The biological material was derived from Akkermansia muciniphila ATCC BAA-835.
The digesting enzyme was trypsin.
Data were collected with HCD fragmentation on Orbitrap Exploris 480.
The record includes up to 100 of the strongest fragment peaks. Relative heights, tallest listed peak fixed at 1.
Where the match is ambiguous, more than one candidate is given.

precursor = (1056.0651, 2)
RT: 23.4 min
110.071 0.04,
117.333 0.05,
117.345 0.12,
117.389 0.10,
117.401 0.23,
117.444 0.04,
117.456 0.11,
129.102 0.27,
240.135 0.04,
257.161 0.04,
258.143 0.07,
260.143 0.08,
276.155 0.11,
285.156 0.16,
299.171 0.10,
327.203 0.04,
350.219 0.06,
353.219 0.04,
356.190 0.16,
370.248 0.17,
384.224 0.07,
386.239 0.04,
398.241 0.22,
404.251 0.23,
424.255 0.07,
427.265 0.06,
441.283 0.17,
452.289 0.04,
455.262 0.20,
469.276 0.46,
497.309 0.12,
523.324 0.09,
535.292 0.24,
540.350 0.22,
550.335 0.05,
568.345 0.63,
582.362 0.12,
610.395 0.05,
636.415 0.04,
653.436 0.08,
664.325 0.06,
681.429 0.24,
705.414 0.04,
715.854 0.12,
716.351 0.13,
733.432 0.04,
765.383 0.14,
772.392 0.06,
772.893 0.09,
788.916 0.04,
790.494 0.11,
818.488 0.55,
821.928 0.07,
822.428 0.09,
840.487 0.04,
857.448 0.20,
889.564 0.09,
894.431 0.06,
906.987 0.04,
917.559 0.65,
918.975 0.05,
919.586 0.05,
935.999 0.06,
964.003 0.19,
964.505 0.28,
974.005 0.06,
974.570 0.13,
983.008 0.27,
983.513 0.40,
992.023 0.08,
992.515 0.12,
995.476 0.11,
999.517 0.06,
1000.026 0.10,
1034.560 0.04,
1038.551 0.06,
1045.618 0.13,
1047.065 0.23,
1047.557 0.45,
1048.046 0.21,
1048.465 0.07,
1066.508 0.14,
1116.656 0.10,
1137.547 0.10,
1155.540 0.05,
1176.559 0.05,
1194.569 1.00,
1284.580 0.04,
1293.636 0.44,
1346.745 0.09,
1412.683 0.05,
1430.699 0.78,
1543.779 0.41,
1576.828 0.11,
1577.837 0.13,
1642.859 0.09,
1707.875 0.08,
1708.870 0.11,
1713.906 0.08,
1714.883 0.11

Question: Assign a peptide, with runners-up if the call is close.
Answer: LAGGVAVIHVGAATETEMKEK
Match probability: 99%

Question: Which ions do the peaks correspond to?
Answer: 110.071: imm H | 129.102: y1-H2O | 258.143: y2-H2O | 260.143: int. MK | 276.155: y2 | 285.156: int. AGGV | 299.171: b4 | 327.203: int. GVAV | 350.219: int. VIH | 370.248: a5 | 386.239: y3-H2O | 398.241: b5 | 404.251: y3 | 441.283: a6 | 469.276: b6 | 535.292: y4 | 540.350: a7 | 550.335: b7-H2O | 568.345: b7 | 653.436: a8 | 681.429: b8 | 715.854: y13²⁺ | 716.351: y13²⁺+i | 765.383: y6 | 772.392: y14²⁺ | 772.893: y14²⁺+i | 788.916: b17²⁺ | 790.494: a9 | 818.488: b9 | 821.928: y15²⁺ | 822.428: y15²⁺+i | 857.448: y16²⁺ | 889.564: a10 | 894.431: y7 | 906.987: y17²⁺ | 917.559: b10 | 964.003: y19²⁺ | 964.505: y19²⁺+i | 974.005: b20-H2O²⁺ | 974.570: b11 | 983.008: b20²⁺ | 983.513: b20²⁺+i | 995.476: y8 | 999.517: y20²⁺ | 1000.026: y20²⁺+i | 1045.618: b12 | 1047.065: precursor-H2O²⁺ | 1047.557: precursor-NH3²⁺ | 1066.508: y9 | 1116.656: b13 | 1137.547: y10 | 1176.559: y11-H2O | 1194.569: y11 | 1293.636: y12 | 1346.745: b15 | 1412.683: y13-H2O | 1430.699: y13 | 1543.779: y14 | 1576.828: b17 | 1577.837: b17+i | 1642.859: y15 | 1707.875: b18 | 1708.870: b18+i | 1713.906: y16

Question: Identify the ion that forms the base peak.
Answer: Ion y11 is the peak at m/z 1194.569: the last 11 residues (GAATETEMKEK), charge 1+.

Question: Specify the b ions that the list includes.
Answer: b4, b5, b6, b7, b8, b9, b10, b11, b12, b13, b15, b17, b18 and b20.